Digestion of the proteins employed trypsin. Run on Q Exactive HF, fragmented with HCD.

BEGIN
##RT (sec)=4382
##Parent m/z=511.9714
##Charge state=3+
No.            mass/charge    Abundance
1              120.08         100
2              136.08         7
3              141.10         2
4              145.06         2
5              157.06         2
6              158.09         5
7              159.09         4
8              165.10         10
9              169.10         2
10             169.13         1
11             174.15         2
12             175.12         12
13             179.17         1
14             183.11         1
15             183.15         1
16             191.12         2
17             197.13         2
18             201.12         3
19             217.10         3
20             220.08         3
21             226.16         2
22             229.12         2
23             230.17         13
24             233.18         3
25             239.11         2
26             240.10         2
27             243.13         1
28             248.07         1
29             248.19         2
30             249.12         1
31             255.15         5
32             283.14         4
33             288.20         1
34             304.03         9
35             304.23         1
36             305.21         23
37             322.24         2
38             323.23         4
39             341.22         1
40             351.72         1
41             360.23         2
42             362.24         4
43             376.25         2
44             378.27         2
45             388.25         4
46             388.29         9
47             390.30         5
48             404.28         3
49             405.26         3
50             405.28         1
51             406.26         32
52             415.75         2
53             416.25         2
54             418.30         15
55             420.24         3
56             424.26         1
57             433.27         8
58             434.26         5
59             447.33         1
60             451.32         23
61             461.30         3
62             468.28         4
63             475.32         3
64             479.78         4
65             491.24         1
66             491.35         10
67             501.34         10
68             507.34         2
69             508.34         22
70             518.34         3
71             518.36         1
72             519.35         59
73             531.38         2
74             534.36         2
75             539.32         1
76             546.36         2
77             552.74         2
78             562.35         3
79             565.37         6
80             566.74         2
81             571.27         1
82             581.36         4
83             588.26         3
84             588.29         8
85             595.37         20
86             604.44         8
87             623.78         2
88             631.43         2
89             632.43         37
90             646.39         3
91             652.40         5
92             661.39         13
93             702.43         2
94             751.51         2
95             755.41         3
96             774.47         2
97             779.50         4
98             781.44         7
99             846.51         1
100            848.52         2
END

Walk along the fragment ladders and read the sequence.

For precursor m/z 511.9714 and charge 3+: neutral mass 1532.892 Da.

y-ion series, C-terminus onward, starting at 19.018 (water plus a proton):
y1 451.32: +432.30 = K(+304.21)
y2 508.34: +57.02 = G
y3 595.37: +87.03 = S
y4 755.41: +160.04 = C(+57.02)
Taking the last y ion from MH+ leaves 778.49 = an unresolved gap

Take a proton (1.007) as the start and read the b series from the N-terminus:
b1 406.26: +405.25 = T with the terminal +304.21
b2 519.35: +113.09 = L/I
b3 632.43: +113.08 = L/I
b4 779.50: +147.07 = F

Match: (tmtpro)-TLIFC(cam)SGK(tmtpro), calculated mass 1532.888 Da. Note that the steps do not separate L from I.

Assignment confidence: 99%
Peak annotations: 120.08 [immonium F]; 145.06 [internal SG]; 220.08 [internal C(cam)S-CO]; 226.16 [y1++]; 248.07 [internal C(cam)S]; 305.21 [intact tag]; 378.27 [a1]; 406.26 [b1]; 451.32 [y1]; 491.35 [a2]; 501.34 [b2-H2O]; 508.34 [y2]; 519.35 [b2]; 595.37 [y3]; 604.44 [a3]; 632.43 [b3]; 751.51 [a4]; 755.41 [y4]; 779.50 [b4]